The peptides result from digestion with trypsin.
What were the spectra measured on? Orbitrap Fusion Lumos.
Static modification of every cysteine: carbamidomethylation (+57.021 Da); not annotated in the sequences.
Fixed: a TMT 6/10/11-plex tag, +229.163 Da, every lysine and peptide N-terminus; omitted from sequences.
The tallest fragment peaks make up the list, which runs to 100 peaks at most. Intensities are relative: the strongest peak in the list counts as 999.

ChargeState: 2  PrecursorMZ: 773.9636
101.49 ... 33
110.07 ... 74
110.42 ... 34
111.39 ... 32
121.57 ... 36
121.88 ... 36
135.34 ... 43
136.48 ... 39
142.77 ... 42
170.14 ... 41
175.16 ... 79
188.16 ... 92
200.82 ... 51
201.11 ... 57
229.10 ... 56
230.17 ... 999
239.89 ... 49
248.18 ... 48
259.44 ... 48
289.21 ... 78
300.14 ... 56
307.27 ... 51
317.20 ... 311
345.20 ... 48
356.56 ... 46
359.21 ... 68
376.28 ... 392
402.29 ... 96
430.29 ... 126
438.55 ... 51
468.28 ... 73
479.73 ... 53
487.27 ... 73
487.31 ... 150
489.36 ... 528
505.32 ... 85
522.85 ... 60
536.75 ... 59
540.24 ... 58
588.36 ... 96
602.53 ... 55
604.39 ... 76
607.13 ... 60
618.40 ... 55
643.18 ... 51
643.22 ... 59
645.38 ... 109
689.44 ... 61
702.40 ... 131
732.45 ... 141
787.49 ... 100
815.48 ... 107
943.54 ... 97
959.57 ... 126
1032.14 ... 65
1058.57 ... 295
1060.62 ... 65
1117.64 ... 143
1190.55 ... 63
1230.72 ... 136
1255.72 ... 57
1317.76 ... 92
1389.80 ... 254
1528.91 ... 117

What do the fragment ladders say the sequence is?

The precursor's neutral mass is 1545.913 Da, given m/z 773.9636 and charge 2+.

In the y series, reading runs from the C-terminus and begins at water plus a proton (19.018):
y1 376.28: +357.26 = K(+229.16)
y2 489.36: +113.08 = L/I
y3 604.39: +115.03 = D
y4 732.45: +128.06 = Q
y 959.57: +227.12 = a gap that may be A + R, or L/I + N, or Q + V (this step gives no order)
y 1060.62: +101.05 = T
y 1117.64: +57.02 = G
y 1230.72: +113.08 = L/I
Spacing between the final y ion and MH+: 316.20 = S with the terminal +229.16

The b series goes from the N-terminus, and its starting value is a proton (1.007):
b1 317.20: +316.19 = S with the terminal +229.16
b2 430.29: +113.09 = L/I
b3 487.31: +57.02 = G
b4 588.36: +101.05 = T
b5 645.38: +57.02 = G
b6 702.40: +57.02 = G
b7 815.48: +113.08 = L/I
b8 943.54: +128.06 = Q
b9 1058.57: +115.03 = D
From the last b ion up to MH+ less water: 470.34 = a gap that may be K(+229.16) + L/I (this step gives no order)

Peptide: SIGTGGIQDLK | calculated mass: 1545.913 Da. These steps cannot tell L from I.

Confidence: 0.99
Peak labels:
376.28	y(1)
489.36	y(2)
604.39	y(3)
732.45	y(4)
959.57	y(7)
1060.62	y(8)
1117.64	y(9)
1230.72	y(10)
317.20	b(1)
430.29	b(2)
487.31	b(3)
588.36	b(4)
645.38	b(5)
702.40	b(6)
815.48	b(7)
943.54	b(8)
1058.57	b(9)
289.21	a(1)
402.29	a(2)
787.49	a(7)
230.17	intact tag